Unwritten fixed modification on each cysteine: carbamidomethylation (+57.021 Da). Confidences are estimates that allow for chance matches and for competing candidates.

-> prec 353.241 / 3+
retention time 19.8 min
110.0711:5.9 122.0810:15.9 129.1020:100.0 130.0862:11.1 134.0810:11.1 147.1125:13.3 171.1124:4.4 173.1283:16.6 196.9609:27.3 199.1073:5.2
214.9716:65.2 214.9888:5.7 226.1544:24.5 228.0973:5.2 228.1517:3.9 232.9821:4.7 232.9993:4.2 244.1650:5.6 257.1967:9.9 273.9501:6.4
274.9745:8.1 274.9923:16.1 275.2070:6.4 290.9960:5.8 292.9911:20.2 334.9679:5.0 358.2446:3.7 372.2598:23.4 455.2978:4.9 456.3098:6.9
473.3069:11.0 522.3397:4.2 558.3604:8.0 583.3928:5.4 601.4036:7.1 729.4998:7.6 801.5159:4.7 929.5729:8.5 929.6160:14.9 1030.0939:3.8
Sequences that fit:
* KSIKKTPKK (0.98)
PTMs: none; Calculated mass: 1056.7019 Da; Share of listed intensity explained: 45%; Precursor neutral mass: 1056.701 Da; Stretches of unproven order: S2-I3
Peak assignments: 129.10 y1-H2O, 130.09 y1-NH3, 147.11 y1, 199.11 b2-NH3, 228.15 y4-H2O++, 257.20 y2-H2O, 275.21 y2, 358.24 int KKT, 372.26 y3, 455.30 y4-H2O, 456.31 b8++, 473.31 y4, 583.39 y5-H2O, 601.40 y5, 729.50 y6, 929.62 y8

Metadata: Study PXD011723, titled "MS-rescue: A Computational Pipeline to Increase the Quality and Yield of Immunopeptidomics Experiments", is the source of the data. Species of origin: Homo sapiens. A protease was not used on the sample before the peptides were measured. For these measurements the instrument was Orbitrap Fusion Lumos.